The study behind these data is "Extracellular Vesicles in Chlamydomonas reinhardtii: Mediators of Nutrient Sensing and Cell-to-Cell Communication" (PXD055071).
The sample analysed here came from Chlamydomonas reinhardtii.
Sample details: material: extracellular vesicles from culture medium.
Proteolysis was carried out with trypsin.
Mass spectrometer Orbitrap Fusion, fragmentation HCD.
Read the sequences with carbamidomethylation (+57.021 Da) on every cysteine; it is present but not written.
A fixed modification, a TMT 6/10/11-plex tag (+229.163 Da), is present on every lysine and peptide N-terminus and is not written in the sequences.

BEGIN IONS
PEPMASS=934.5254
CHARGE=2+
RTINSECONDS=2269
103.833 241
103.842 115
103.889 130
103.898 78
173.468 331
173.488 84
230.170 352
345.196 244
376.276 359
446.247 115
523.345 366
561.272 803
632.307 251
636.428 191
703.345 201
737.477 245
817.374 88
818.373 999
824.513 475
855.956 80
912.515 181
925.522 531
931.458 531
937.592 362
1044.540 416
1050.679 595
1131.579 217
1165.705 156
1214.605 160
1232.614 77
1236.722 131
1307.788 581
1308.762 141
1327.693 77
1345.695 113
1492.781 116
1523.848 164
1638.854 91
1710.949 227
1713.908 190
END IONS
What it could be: {"DTDAADLLSTLFK": "99%"}
Modified residues: only the fixed ones
Elemental formula: C78[13C]8H140N16[15N]2O27
Precursor mass error: +1.0 ppm
Bond coverage: 12 of 12
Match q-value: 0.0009
Protein: acetyl-CoA C-acyltransferase (CHLRE_17g723650v5, A8J6J6)
Protein positions: 69-81
Precursor neutral mass: 1867.036 Da
Peak annotations: 230.170 whole tag, 345.196 b1, 376.276 y1, 446.247 b2, 523.345 y2, 561.272 b3, 632.307 b4, 636.428 y3, 703.345 b5, 737.477 y4, 818.373 b6, 824.513 y5, 925.522 parent-H2O(2+), 931.458 b7, 937.592 y6, 1044.540 b8, 1050.679 y7, 1131.579 b9, 1165.705 y8, 1214.605 b10-H2O, 1232.614 b10, 1236.722 y9, 1307.788 y10, 1327.693 b11-H2O, 1345.695 b11, 1492.781 b12, 1523.848 y12